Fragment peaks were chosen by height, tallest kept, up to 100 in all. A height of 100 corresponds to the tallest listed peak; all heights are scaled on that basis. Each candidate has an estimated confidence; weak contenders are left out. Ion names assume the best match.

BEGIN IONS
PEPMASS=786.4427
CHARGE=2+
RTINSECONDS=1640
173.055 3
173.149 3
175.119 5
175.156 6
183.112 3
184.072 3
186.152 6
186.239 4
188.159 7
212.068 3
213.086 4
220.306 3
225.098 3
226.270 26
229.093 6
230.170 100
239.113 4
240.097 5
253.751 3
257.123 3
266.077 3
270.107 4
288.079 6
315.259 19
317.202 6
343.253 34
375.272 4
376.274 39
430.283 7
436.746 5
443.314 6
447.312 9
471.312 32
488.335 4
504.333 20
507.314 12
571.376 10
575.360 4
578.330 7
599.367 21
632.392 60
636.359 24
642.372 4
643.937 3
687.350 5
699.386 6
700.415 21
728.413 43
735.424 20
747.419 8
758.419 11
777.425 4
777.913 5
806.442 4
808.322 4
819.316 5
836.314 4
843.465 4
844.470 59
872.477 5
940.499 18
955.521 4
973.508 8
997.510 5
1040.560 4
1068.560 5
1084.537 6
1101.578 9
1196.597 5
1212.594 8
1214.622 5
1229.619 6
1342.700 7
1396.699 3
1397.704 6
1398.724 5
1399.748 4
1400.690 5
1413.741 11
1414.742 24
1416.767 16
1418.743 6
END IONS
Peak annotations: 376.274 (y1), 447.312 (y2), 504.333 (y3), 632.392 (y5), 747.419 (y6), 844.470 (y7), 973.508 (y8), 1101.578 (y9), 1229.619 (y10), 343.253 (b1), 471.312 (b2), 599.367 (b3), 728.413 (b4), 940.499 (b6), 997.510 (b7), 1068.560 (b8), 1196.597 (b10), 430.283 (y2-17), 1084.537 (y9-17), 1212.594 (y10-17), 315.259 (a1), 443.314 (a2), 571.376 (a3), 700.415 (a4), 1040.560 (a8), 777.425 (precursor-18^2+), 173.055 (internal DG), 213.086 (internal PD), 257.123 (internal QQ), 270.107 (internal PDG), 230.170 (tag ion)
Match: (tmt)-LQQEPDGAGAK(tmt) (99%)
Chemical formula: C62[13C]8H116N16[15N]2O22
Precursor mass error: -0.8 ppm
Bond coverage: 10 of 10
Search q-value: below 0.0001
Source protein: Diacylglycerol kinase zeta (DGKZ, Q13574)
Location: 694-704
Taxon: Homo sapiens
Measured neutral mass: 1570.871 Da
Stretches of unproven order: none

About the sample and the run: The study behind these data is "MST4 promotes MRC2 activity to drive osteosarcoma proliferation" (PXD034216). The sample comes from Homo sapiens. The sample: strain: SaOS-2; material: osteosarcoma cells; tmt mix: MST4 overexpression and empty vector control, three replicates each. Protease: trypsin. The instrument in this experiment was Orbitrap Fusion; ions were fragmented by HCD.